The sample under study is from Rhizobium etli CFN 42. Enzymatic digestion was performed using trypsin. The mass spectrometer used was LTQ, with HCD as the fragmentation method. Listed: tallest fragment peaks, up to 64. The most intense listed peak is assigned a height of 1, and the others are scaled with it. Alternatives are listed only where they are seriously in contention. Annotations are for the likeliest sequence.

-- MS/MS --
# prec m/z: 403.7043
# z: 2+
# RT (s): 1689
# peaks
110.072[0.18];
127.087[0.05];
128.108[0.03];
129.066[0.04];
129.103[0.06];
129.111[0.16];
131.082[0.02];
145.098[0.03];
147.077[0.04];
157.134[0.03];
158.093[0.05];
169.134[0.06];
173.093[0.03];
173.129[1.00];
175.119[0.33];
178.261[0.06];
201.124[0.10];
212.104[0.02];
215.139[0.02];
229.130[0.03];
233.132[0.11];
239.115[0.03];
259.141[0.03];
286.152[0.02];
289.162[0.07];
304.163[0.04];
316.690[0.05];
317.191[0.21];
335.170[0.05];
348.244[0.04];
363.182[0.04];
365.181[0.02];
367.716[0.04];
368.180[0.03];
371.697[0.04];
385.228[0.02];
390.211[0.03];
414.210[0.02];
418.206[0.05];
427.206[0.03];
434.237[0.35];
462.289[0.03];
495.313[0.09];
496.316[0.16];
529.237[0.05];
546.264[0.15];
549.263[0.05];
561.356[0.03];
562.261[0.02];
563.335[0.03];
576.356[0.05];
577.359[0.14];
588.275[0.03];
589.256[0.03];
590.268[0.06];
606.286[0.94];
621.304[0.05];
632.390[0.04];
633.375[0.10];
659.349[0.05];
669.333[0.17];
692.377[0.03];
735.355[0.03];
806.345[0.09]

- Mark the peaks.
  175.119	y1
434.237	y4
549.263	y5
606.286	y6
201.124	b2
158.093	y1-NH3
259.141	y2-NH3
588.275	y6-H2O
589.256	y6-NH3
173.129	a2

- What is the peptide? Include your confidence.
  {"SIGDGTTR": "highly likely, 95%"}

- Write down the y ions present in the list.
  y1, y4, y5 and y6.

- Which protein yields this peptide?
  Beta-lactamase (bla, Q2KAW1), residues 162 to 169.

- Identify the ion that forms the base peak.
  The ion observed at m/z 173.129 is a2. It represents the first 2 residues (SI), charge 1+, minus CO.